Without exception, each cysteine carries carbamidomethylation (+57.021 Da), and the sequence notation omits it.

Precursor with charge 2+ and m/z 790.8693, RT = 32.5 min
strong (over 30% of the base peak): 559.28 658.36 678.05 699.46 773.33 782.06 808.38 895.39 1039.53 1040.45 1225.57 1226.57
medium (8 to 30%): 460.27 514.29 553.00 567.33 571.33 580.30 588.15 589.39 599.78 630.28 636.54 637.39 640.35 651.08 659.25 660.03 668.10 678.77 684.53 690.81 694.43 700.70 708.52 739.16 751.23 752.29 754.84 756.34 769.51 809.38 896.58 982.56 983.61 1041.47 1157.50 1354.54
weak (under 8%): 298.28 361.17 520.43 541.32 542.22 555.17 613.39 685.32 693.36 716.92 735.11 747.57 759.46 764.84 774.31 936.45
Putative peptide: LLEGEGSSGGGGRGGGSF
Certainty: very high
Mods: none; Precursor mass error: +0.9 ppm; Explained intensity: 65%; Backbone bonds with an ion: 12 of 17; Source protein: Keratin, type I cytoskeletal 10 (KRT10, P13645); Organism: Homo sapiens; Observed mass: 1579.724 Da; Cleavage: one end was not made by the enzyme
Assignments:
y16++: 678.05
b8: 773.33
a7: 658.36
prec-H2O++: 782.06
y13: 1039.53
y11: 895.39
y13 isotope: 1040.45
y10: 808.38
y15: 1225.57
y15 isotope: 1226.57
y12: 982.56
b17++: 708.52
y10 isotope: 809.38
y9: 751.23
y11 isotope: 896.58
y8: 694.43
y6: 580.30
a6: 571.33
a5: 514.29
b13: 1157.50
y12 isotope: 983.61
b15++: 636.54
y9 isotope: 752.29
y16: 1354.54
y15++: 613.39
b5: 542.22
b8 isotope: 774.31
y13++: 520.43

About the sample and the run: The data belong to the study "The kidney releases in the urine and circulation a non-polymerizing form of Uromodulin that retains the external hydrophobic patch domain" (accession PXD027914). Sample origin: Homo sapiens. The sample: method: Orbitrap Fusion Lumos, chymotrypsin digest, CID. Enzyme: chymotrypsin. The experiment used CID for fragmentation. Low-resolution MS/MS; allow 0.5 m/z on fragment masses.